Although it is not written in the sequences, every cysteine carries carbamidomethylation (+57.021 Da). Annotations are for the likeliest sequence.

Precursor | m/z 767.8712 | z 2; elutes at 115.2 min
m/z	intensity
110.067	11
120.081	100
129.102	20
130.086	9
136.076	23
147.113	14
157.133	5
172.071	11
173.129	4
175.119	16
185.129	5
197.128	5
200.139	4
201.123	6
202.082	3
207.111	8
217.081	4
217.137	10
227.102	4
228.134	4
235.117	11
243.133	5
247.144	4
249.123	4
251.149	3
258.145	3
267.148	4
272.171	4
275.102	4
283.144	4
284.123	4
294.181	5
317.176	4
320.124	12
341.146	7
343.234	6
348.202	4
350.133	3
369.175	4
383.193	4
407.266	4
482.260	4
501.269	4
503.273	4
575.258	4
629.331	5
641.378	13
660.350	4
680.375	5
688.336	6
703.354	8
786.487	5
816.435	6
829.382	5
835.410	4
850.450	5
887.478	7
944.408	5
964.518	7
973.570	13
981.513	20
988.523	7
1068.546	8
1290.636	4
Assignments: imm F = 120.081; y(1)-H2O = 129.102; y(1)-NH3 = 130.086; y(1) = 147.113; y(2) = 294.181; b(3) = 320.124; internal PEN = 341.146; internal PHL = 348.202; y(3) = 407.266; y(8)-H2O 2+ = 482.260; internal PENPH = 575.258; y(5) = 641.378; internal PENPHL = 688.336; y(8) = 981.513; y(9) = 1068.546
Peptide call: DGFFSPENPHLFK
Est. probability: 99%
Modified residues: none
Elemental formula: C73H99N17O20
Monoisotopic mass: 1533.7252 Da
Error: +1.7 ppm
Share of listed intensity explained: 44%
Bond coverage: 7 of 12
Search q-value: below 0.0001
Protein match: Alpha-1,4 glucan phosphorylase (A0A3Q0KNL7)
Taxon: Schistosoma mansoni
Precursor neutral mass: 1533.728 Da
Order taken from the database: D1-F3, P6-N8, P9-H10

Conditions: Derived from Schistosoma mansoni. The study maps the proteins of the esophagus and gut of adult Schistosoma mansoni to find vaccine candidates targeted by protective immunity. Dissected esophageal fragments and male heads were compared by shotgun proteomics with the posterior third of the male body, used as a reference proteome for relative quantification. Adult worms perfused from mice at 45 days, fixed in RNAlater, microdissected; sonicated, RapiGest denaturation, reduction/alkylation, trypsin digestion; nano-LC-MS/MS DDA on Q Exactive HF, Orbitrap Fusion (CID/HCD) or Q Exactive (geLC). Recorded for this sample: material: male head; time: adult, 45 days after mouse infection; sex: male. Peptides were produced with trypsin as the protease.